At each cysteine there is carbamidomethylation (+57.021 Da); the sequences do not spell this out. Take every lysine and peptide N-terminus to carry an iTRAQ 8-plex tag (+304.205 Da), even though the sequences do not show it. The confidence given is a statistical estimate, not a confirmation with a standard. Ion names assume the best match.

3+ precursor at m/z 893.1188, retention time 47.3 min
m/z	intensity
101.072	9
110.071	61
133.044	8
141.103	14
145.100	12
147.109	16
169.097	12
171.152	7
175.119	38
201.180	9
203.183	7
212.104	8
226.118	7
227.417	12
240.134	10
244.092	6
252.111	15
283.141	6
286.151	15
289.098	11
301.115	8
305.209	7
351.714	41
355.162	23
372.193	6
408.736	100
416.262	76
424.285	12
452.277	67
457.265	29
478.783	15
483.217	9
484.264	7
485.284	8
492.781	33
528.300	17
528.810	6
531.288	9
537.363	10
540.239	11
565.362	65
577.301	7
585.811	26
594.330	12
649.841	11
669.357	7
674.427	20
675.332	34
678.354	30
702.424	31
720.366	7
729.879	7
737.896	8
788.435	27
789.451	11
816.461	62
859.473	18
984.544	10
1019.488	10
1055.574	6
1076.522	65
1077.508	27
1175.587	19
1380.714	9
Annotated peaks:
* 175.119 = y(1) +R
* 416.262 = y(3) +IQ
* 531.288 = y(4) +N[+0.9840]
* 675.332 = y(6) +GS
* 788.435 = y(7) +L
* 859.473 = y(8) +A
* 1019.488 = y(9) +C
* 1076.522 = y(10) +G
* 1175.587 = y(11) +V
* 452.277 = b(1) +F
* 565.362 = b(2) +L
* 702.424 = b(3) +H
* 351.714 = b(3)²⁺
* 816.461 = b(4) +N
* 408.736 = b(4)²⁺
* 457.265 = b(5)²⁺ +P
* 984.544 = b(6) +A
* 492.781 = b(6)²⁺
* 1055.574 = b(7) +A
* 528.300 = b(7)²⁺
* 585.811 = b(8)²⁺ +D
* 649.841 = b(9)²⁺ +Q
* 678.354 = b(10)²⁺ +G
* 286.151 = y(2)-NH3
* 484.264 = b(6)-NH3²⁺
* 577.301 = b(8)-NH3²⁺
* 669.357 = b(10)-H2O²⁺
* 424.285 = a(1)
* 537.363 = a(2)
* 674.427 = a(3)
* 141.103 = PA-CO internal
* 169.097 = PA internal
* 212.104 = NP internal
* 240.134 = PAA internal
* 244.092 = DQ internal
* 252.111 = HN internal
* 283.141 = NPA internal
* 289.098 = GCA internal
* 301.115 = DQG internal
* 355.162 = PAAD internal
* 483.217 = PAADQ internal
* 540.239 = PAADQG internal
* 101.072 = immonium Q
* 110.071 = immonium H
* 133.044 = immonium C(cam)
* 305.209 = whole tag
Proposed peptides:
#1 FLHNPAADQGFVGCALGSN[+0.9840]IQR (almost certain)
Modifications: deamidation on N19
Chemical formula: C110[13C]7H181N34[15N]O35S
Theoretical neutral mass: 2676.3385 Da
Precursor error: -1.5 ppm
Bond coverage: 19 of 21
Order not fixed by the main ion series: G17-S18, I20-Q21

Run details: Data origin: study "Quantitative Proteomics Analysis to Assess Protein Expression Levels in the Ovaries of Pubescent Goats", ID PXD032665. This sample is of Capra hircus origin. Recorded for this sample: strain: Anhui white goat; material: ovary; itraq mix: prepubertal and pubertal ovaries. Enzyme used for proteolysis: trypsin. MS/MS acquired on Q Exactive HF.